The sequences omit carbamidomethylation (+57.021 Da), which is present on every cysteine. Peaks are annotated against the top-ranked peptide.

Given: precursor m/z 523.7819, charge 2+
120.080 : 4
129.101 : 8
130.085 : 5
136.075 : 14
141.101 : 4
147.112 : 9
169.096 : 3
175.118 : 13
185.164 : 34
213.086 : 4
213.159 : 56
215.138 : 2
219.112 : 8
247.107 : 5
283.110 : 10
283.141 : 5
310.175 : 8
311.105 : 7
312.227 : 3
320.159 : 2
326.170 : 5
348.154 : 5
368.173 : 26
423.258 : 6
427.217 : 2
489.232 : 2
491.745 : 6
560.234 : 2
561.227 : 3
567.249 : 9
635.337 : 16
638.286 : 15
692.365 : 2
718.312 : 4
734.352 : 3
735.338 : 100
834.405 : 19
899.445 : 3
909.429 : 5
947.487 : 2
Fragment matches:
imm. Y	136.08
PA-CO internal	141.10
PA internal	169.10
y1	175.12
a2	185.16
b2	213.16
PAN internal	283.14
b3	312.23
y6++	368.17
PANYD internal	561.23
y4	567.25
y5	638.29
y6-NH3	718.31
y6	735.34
y7	834.41
y8	947.49
Putative IDs: {"VLVPANYDR": "firm"}
Modified residues: none
Formula: C47H75N13O14
Theoretical neutral mass: 1045.5556 Da
Mass error: -6.1 ppm
Share of listed intensity explained: 70%
Taxon: Flavobacterium johnsoniae

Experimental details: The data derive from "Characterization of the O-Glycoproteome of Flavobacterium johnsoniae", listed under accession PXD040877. Derived from Flavobacterium johnsoniae UW101. The sample: strain: UW101; material: soluble fraction; extract: SDS-PAGE gel bands, trypsin digest. Cleaved with trypsin. Instrument | Orbitrap Fusion Lumos.